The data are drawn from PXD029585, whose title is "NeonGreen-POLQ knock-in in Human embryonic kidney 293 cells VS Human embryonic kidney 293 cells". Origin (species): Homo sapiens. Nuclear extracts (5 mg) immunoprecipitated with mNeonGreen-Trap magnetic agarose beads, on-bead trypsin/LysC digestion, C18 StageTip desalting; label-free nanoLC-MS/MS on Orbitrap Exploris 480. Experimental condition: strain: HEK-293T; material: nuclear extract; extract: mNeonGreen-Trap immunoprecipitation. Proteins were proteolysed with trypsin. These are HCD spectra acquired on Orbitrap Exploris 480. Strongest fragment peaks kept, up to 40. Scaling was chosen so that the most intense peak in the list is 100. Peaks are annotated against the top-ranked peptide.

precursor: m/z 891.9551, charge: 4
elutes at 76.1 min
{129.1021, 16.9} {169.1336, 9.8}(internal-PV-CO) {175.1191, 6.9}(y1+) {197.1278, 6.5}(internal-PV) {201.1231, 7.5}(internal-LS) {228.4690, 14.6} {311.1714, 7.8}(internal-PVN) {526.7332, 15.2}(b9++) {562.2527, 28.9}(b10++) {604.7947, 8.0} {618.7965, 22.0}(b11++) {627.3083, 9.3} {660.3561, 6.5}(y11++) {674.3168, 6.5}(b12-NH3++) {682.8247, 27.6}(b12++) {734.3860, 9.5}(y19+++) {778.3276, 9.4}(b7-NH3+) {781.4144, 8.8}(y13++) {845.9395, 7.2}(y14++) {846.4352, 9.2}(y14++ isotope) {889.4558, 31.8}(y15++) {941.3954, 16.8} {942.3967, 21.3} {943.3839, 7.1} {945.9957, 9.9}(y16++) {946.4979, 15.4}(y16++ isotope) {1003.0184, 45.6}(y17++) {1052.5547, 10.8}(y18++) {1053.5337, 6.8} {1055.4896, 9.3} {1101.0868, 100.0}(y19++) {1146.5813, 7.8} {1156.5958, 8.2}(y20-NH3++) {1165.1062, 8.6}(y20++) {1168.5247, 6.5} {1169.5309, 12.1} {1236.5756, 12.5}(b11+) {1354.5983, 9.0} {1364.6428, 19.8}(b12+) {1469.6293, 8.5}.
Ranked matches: {"KSSEPEHQEALQPVNLSELESIVTERPQFSR": "90%"}
Mods: none | Molecular formula: C153H246N44O54 | Matched intensity: 75% | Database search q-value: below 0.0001 | Protein match: Nesprin-2 (SYNE2, Q8WXH0) | Residues: 4348-4378 | Organism: Homo sapiens | Neutral mass: 3563.791 Da | Stretches of unproven order: K1-E9, L19-E20, S21-S30